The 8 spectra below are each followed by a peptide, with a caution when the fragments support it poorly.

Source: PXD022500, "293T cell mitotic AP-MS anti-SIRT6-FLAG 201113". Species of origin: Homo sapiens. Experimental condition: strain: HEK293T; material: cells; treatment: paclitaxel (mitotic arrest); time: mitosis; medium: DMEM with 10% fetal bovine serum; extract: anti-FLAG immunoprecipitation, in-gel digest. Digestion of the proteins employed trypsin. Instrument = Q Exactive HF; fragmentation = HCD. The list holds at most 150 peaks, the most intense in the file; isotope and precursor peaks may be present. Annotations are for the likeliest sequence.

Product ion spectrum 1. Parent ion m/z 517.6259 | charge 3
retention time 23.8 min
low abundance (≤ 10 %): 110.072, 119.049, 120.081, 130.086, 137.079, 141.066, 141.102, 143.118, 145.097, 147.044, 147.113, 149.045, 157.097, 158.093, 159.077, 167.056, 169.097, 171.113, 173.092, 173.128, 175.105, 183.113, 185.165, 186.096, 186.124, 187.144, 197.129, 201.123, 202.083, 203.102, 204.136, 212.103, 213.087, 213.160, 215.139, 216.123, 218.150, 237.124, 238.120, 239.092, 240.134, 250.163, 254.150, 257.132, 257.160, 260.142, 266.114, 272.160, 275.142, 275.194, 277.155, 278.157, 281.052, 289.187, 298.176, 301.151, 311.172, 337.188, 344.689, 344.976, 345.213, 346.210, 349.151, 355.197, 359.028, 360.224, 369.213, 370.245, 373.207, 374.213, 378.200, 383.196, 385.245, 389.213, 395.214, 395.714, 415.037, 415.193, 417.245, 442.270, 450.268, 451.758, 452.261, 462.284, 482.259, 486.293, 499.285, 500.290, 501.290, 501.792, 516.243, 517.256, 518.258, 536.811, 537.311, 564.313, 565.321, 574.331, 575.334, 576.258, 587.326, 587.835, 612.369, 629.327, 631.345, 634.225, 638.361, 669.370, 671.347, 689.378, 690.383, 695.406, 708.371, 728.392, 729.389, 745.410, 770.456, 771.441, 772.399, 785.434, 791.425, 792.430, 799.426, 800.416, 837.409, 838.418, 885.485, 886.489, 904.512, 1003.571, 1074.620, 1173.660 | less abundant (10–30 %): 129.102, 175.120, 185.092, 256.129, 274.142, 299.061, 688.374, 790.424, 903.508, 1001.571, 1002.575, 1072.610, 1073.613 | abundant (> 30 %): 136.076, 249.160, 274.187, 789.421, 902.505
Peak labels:
y1 +R: 175.12
y2 +V: 274.19
y3 +D: 389.21
y4 +K[+57.0215]: 574.33
y5 +N: 688.37
y5^2: 344.69
y6 +T: 789.42
y6^2: 395.21
y7 +I: 902.51
y7^2: 451.76
y8 +V: 1001.57
y8^2: 501.29
y9 +A: 1072.61
y9^2: 536.81
y10 +T: 1173.66
b2 +YL: 277.16
b3 +T: 378.20
y1-17: 158.09
y2-17: 257.16
y5-17: 671.35
y6-17: 772.40
y7-17: 885.49
b6-18: 631.35
a2: 249.16
AV-28 internal: 143.12
TA-28 internal: 145.10
AV internal: 171.11
TA internal: 173.09
TT-18 internal: 185.09
VI-28 internal: 185.17
LT-28 internal: 187.14
LT-18 internal: 197.13
TT internal: 203.10
VI internal: 213.16
LT internal: 215.14
TAV-18 internal: 254.15
TTA-18 internal: 256.13
TAV internal: 272.16
TTA internal: 274.14
K[+57.0215]D internal: 301.15
TTAV internal: 373.21
TAVI internal: 385.25
NK[+57.0215]D internal: 415.19
TNK[+57.0215]D internal: 516.24
imm(Y): 136.08
imm(Y)+i: 137.08
TT-18 internal+i: 186.10
a2+i: 250.16
TTA-18 internal+i: 257.13
b2+i: 278.16
TTAV internal+i: 374.21
y6^2+i: 395.71
y7^2+i: 452.26
y8^2+i: 501.79
y9^2+i: 537.31
y4+i: 575.33
y5+i: 689.38
y5+2i: 690.38
y6+i: 790.42
y6+2i: 791.43
y6+3i: 792.43
y7-17+i: 886.49
y7+i: 903.51
y7+2i: 904.51
y8+i: 1002.58
y8+2i: 1003.57
y9+i: 1073.61
y9+2i: 1074.62
Match: YLTTAVITNK[+57.0215]DVR [0.90]
Monoisotopic mass: 1549.8464 Da; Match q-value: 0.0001; From protein: Eukaryotic translation initiation factor 3 subunit E (EIF3E, P60228); Residues: 256-268

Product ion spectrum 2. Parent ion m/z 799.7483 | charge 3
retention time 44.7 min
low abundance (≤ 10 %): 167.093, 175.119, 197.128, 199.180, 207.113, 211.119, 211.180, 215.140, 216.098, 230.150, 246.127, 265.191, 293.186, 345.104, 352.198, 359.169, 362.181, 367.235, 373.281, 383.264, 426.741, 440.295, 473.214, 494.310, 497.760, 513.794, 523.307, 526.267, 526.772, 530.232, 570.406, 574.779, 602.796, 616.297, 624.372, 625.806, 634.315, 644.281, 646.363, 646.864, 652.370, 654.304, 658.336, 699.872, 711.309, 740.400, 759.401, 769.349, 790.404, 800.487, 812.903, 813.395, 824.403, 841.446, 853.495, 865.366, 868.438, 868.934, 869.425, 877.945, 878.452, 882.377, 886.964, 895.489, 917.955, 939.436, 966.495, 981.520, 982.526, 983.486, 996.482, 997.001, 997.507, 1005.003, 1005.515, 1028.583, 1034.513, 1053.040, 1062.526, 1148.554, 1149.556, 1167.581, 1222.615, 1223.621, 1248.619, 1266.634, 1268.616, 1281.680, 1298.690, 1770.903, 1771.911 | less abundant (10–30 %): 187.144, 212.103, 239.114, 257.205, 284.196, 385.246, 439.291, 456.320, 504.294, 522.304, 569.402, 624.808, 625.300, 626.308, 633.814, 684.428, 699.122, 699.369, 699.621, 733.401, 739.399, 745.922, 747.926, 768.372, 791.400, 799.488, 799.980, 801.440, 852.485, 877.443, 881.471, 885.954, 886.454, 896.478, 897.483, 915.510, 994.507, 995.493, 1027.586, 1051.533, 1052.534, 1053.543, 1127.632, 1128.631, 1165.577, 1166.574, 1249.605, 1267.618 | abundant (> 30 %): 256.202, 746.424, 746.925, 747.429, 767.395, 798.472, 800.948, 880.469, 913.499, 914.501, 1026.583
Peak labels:
y1 +R: 175.12
y5: 654.30
y6 +L: 767.40
y7 +I: 880.47
y10 +ENV: 1222.62
b2 +TI: 215.14
b10: 1062.53
b18^2: 966.50
b2-18: 197.13
a2: 187.14
a10: 1034.51
y7+i: 881.47
y10+i: 1223.62
Match: TIIDKSSEMGIENVILGMPH[+57.0215]R [0.25]; else TIIDKSSEMGIENVILGM[+57.0215]PHR [0.15]
Too few site-determining ions to place the modification firmly.

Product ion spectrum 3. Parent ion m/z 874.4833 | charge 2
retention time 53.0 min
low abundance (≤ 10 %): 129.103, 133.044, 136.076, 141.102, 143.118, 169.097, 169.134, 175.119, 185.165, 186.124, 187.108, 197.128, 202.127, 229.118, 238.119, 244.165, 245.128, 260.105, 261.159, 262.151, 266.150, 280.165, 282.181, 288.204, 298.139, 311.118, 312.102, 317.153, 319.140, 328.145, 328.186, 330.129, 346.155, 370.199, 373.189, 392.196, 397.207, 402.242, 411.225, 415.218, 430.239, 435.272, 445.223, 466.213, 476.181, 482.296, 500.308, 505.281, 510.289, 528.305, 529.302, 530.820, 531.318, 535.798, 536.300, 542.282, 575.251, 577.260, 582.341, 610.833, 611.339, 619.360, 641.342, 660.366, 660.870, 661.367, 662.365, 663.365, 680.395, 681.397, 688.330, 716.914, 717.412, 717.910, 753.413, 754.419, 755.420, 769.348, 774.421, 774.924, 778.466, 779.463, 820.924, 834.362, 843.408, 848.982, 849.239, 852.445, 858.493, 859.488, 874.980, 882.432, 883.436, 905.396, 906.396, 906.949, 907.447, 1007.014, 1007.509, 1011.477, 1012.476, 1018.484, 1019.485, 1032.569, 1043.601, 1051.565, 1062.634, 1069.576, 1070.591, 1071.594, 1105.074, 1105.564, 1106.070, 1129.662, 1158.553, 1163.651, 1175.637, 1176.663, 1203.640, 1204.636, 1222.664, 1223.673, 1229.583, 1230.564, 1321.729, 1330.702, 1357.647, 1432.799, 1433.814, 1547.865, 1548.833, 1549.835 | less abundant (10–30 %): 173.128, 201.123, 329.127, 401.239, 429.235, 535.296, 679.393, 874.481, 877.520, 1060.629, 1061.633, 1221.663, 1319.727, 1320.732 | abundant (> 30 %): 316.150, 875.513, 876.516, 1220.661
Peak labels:
y1 +R: 175.12
y2 +L: 288.20
y3 +F: 435.27
y4 +F: 582.34
y5 +P: 679.39
y6 +V: 778.47
y8 +K[+57.0215]P: 1060.63
y8^2: 530.82
y9 +C[+57.0215]: 1220.66
y9^2: 610.83
y10 +V: 1319.73
y10^2: 660.37
y11 +I: 1432.80
y11^2: 716.91
y12^2 +D: 774.42
b2 +SL: 201.12
b3 +D: 316.15
b4 +I: 429.24
b5 +V: 528.31
b6 +C[+57.0215]: 688.33
b9 +K[+57.0215]PV: 1069.58
b9^2: 535.30
y5-17: 662.37
y7-17: 858.49
y8-17: 1043.60
y9-17: 1203.64
b3-18: 298.14
b4-18: 411.23
b5-18: 510.29
b9-18: 1051.57
a2: 173.13
a4: 401.24
a5: 500.31
precursor^2: 874.48
PV-28 internal: 169.13
PV internal: 197.13
LD internal: 229.12
PF internal: 245.13
VC[+57.0215] internal: 260.11
FL internal: 261.16
DIV internal: 328.19
C[+57.0215]K[+57.0215] internal: 346.16
IVC[+57.0215] internal: 373.19
PFF internal: 392.20
VC[+57.0215]K[+57.0215] internal: 445.22
PFFL internal: 505.28
imm(C(cam)): 133.04
b2+i: 202.13
b3+i: 317.15
a4+i: 402.24
b4+i: 430.24
y8^2+i: 531.32
b9^2+i: 535.80
b9^2+2i: 536.30
y9^2+i: 611.34
y10^2+i: 660.87
y10^2+2i: 661.37
y5-17+i: 663.37
y5+i: 680.40
y5+2i: 681.40
y11^2+i: 717.41
y11^2+2i: 717.91
y12^2+i: 774.92
y6+i: 779.46
precursor^2+i: 874.98
y8+i: 1061.63
y8+2i: 1062.63
y9-17+i: 1204.64
y9+i: 1221.66
y9+2i: 1222.66
y9+3i: 1223.67
y10+i: 1320.73
y10+2i: 1321.73
y11+i: 1433.81
Match: SLDIVC[+57.0215]K[+57.0215]PVPFFLR [0.75]

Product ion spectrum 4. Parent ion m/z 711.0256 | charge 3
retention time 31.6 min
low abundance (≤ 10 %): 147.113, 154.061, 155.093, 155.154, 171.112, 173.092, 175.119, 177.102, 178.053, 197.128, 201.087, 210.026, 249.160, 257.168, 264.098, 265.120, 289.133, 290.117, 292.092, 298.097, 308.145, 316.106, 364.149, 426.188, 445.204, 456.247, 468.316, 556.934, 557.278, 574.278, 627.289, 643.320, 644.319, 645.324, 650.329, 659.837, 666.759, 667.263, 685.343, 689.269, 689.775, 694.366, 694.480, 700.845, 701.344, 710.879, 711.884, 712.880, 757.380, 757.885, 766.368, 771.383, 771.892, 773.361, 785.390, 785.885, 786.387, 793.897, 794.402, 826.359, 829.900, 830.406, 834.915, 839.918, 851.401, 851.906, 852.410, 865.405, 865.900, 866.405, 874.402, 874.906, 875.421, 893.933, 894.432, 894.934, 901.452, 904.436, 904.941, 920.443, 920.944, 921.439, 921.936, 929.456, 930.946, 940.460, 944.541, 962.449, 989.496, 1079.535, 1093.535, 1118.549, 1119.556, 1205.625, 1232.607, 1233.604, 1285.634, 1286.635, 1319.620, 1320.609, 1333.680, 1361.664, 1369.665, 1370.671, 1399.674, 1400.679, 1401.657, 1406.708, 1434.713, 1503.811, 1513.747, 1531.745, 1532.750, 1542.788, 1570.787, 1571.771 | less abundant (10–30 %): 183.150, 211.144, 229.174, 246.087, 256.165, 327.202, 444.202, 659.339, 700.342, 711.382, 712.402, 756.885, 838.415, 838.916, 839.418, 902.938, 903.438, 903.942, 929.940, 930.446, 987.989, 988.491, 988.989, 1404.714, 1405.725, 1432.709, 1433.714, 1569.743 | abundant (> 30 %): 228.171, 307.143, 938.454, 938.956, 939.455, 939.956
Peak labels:
y1 +K: 147.11
y2 +C[+57.0215]: 307.14
y3 +H: 444.20
y5 +SI: 644.32
y6 +E: 773.36
y11: 1285.63
y11^2: 643.32
y12 +N: 1399.67
y12^2: 700.34
y13^2 +L: 756.89
y14^2 +Y: 838.42
y15^2 +E: 902.94
y16^2 +A: 938.45
y17^2 +V: 987.99
b2 +[+57.0215]-VV: 256.17
b3 +A: 327.20
b4 +E: 456.25
y2-18: 289.13
y2-17: 290.12
y5-17: 627.29
y14-17^2: 829.90
y15-18^2: 893.93
y16-18^2: 929.46
y16-17^2: 929.94
a2: 228.17
VA internal: 171.11
AE-28 internal: 173.09
AE internal: 201.09
HC[+57.0215] internal: 298.10
AEY internal: 364.15
a2+i: 229.17
b2+i: 257.17
y2+i: 308.15
y3+i: 445.20
y5+i: 645.32
y12^2+i: 700.85
y12^2+2i: 701.34
y14-17^2+i: 830.41
y14^2+i: 838.92
y14^2+2i: 839.42
y14^2+3i: 839.92
y15-18^2+i: 894.43
y15-18^2+2i: 894.93
y15^2+i: 903.44
y15^2+2i: 903.94
y15^2+3i: 904.44
y16-17^2+i: 930.45
y16-17^2+2i: 930.95
y16^2+i: 938.96
y16^2+2i: 939.46
y16^2+3i: 939.96
y17^2+i: 988.49
y17^2+2i: 988.99
y17^2+3i: 989.50
y11+i: 1286.64
y12+i: 1400.68
Match: [+57.0215]-VVAEYLNGAVREESIHC[+57.0215]K [0.85]
Monoisotopic mass: 2130.0528 Da; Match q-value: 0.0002; From protein: Large ribosomal subunit protein mL43 (MRPL43, Q8N983); Residues: 75-92

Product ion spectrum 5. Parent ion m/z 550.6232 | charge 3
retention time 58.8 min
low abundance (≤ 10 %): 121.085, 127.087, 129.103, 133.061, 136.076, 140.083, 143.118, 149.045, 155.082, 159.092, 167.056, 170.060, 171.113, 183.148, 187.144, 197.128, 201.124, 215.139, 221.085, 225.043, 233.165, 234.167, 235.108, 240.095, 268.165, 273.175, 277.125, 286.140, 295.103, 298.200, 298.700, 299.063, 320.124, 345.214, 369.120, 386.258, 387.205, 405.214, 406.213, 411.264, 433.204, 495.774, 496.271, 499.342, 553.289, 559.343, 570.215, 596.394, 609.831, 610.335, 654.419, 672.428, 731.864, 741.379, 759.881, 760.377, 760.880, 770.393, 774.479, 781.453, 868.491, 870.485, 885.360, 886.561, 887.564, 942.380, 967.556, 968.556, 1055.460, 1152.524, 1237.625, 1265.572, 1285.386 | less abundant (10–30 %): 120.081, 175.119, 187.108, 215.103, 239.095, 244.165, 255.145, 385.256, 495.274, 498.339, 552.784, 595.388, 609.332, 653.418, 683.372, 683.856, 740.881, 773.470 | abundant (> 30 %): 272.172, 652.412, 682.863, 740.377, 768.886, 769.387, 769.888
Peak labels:
y1 +R: 175.12
y2 +P: 272.17
y3 +I: 385.26
y4 +L: 498.34
y5 +P: 595.39
y5^2: 298.20
y6 +G: 652.41
y7 +E: 781.45
y8 +S: 868.49
y9 +V: 967.56
y10^2 +D[+21.9819]: 552.78
y11^2 +I: 609.33
y12^2 +F: 682.86
y13^2 +D: 740.38
y14^2 +G: 768.89
b2 +IG: 171.11
b3 +D: 286.14
b4 +F: 433.20
b10: 1055.46
b11 +P: 1152.52
y2-17: 255.15
y13-17^2: 731.86
y14-18^2: 759.88
y14-17^2: 760.38
a2: 143.12
a4: 405.21
GP-28 internal: 127.09
GP internal: 155.08
VS internal: 187.11
GPL internal: 268.17
GDF internal: 320.12
imm(F): 120.08
imm(F)+i: 121.09
y2+i: 273.18
y5^2+i: 298.70
y3+i: 386.26
y4+i: 499.34
y10^2+i: 553.29
y5+i: 596.39
y11^2+i: 609.83
y11^2+2i: 610.34
y6+i: 653.42
y6+2i: 654.42
y13^2+i: 740.88
y13^2+2i: 741.38
y14-17^2+i: 760.88
y14^2+i: 769.39
y14^2+2i: 769.89
y14^2+3i: 770.39
y9+i: 968.56
Match: IGDFIDVSEGPLIPR, carrying a sodium ion in place of a proton (+21.982 Da) at an undetermined site [0.90]
From protein: Large ribosomal subunit protein mL39 (MRPL39, Q9NYK5); Residues: 257-271

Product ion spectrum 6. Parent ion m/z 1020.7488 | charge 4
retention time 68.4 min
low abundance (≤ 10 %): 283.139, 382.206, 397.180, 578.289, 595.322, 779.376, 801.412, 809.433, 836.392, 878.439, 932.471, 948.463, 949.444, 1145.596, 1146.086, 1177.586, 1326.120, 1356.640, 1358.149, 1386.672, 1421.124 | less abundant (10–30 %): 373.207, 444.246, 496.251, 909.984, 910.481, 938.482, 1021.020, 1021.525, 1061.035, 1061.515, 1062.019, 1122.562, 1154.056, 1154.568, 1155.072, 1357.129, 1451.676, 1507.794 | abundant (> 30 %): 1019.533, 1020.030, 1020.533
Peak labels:
y3 +PEK: 373.21
y4 +A: 444.25
y19^2: 1061.04
y20^2 +W: 1154.06
y23^2 +FEE: 1356.64
b4: 397.18
b5 +V: 496.25
b6 +V: 595.32
b9 +TLE: 938.48
y12-64: 1386.67
b6-17: 578.29
PNA internal: 283.14
PNAV internal: 382.21
Match: NPNAVVTLENWQFEEWGSQVTVVSSDM[+15.9949]REWVAPEK at M+2 [0.70]; else NPNAVVTLENWQFEEWGSQVTVVSSDMREW[+15.9949]VAPEK at M+2 [0.10]
Too few site-determining ions to place the modification firmly.

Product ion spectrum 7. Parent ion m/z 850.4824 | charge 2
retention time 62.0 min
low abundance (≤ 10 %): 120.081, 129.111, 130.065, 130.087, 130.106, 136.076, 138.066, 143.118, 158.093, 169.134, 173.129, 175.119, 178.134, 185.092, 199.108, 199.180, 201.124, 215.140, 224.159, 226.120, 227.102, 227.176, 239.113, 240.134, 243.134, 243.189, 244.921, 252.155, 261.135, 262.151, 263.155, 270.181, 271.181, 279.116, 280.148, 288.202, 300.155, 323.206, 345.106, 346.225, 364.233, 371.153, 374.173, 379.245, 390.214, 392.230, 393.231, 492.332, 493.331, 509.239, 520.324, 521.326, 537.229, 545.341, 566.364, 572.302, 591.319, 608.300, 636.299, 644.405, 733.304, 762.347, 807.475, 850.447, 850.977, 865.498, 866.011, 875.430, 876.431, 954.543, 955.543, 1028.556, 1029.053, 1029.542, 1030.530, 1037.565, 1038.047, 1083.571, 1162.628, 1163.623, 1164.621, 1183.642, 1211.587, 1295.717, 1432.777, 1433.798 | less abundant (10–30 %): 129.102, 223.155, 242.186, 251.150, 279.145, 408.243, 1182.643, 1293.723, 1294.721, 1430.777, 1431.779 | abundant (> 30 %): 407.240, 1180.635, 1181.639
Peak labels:
y1 +R: 175.12
y2 +L: 288.20
y5 +GSI: 545.34
y6 +V: 644.41
y7 +Y: 807.48
y8 +F: 954.54
y10 +PE: 1180.64
y11 +I: 1293.72
y12 +H: 1430.78
b2 +[+57.0215]-VL: 270.18
b3 +H: 407.24
b4 +I: 520.32
y1-17: 158.09
y10-18: 1162.63
a1: 129.10
a2: 242.19
a3: 379.25
a4: 492.33
SI-28 internal: 173.13
PE-28 internal: 199.11
IL-28 internal: 199.18
SI internal: 201.12
LH-28 internal: 223.16
PE internal: 227.10
IL internal: 227.18
LH internal: 251.15
LHI internal: 364.23
PEF internal: 374.17
PEFYV internal: 636.30
imm(F): 120.08
imm(Y): 136.08
LH-28 internal+i: 224.16
a2+i: 243.19
LH internal+i: 252.16
b2+i: 271.18
b3+i: 408.24
a4+i: 493.33
b4+i: 521.33
y8+i: 955.54
y10+i: 1181.64
y10+2i: 1182.64
y10+3i: 1183.64
y11+i: 1294.72
y11+2i: 1295.72
y12+i: 1431.78
y12+2i: 1432.78
Match: [+57.0215]-VLHIPEFYVGSILR [0.70]

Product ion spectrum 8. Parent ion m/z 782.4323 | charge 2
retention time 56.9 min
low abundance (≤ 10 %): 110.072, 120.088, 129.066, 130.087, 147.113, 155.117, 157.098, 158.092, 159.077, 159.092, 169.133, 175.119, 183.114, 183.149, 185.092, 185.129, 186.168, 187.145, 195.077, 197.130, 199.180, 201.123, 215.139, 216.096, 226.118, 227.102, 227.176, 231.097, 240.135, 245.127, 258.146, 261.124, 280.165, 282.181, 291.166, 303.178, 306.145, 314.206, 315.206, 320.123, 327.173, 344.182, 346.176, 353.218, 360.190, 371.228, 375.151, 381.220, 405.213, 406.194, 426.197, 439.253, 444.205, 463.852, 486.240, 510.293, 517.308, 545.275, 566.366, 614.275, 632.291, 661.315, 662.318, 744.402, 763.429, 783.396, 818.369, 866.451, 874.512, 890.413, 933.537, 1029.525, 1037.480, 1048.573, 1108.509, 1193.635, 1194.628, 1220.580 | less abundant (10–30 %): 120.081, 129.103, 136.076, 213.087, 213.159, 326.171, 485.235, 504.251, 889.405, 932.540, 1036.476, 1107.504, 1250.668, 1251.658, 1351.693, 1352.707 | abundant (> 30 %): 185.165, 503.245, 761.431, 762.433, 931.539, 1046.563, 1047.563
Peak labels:
y1 +R: 175.12
y2 +Q: 303.18
y4 +TI: 517.31
y6 +PF: 761.43
y7 +I: 874.51
y8 +G: 931.54
y9 +N[+0.9840]: 1046.56
y10 +F: 1193.64
y11 +G: 1250.67
y12 +T: 1351.69
b2 +IV: 213.16
b3 +T: 314.21
b4 +G: 371.23
y1-17: 158.09
y6-17: 744.40
b4-18: 353.22
b10-18: 1029.53
a2: 185.17
TG internal: 159.08
VT-18 internal: 183.11
TI-28 internal: 187.15
TI-18 internal: 197.13
VT internal: 201.12
TI internal: 215.14
VTG-18 internal: 240.14
PF internal: 245.13
VTG internal: 258.15
TGF internal: 306.15
GFN[+0.9840] internal: 320.12
PFT internal: 346.18
VTGF internal: 405.21
imm(F): 120.08
a2+i: 186.17
y6+i: 762.43
y8+i: 932.54
y8+2i: 933.54
y9+i: 1047.56
y9+2i: 1048.57
y10+i: 1194.63
y12+i: 1352.71
Match: IVTGFN[+0.9840]GIPFTIQR [0.99]
Monoisotopic mass: 1562.8457 Da; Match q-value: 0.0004; From protein: Serine/threonine-protein phosphatase 4 regulatory subunit 2 (PPP4R2, Q9NY27); Residues: 90-103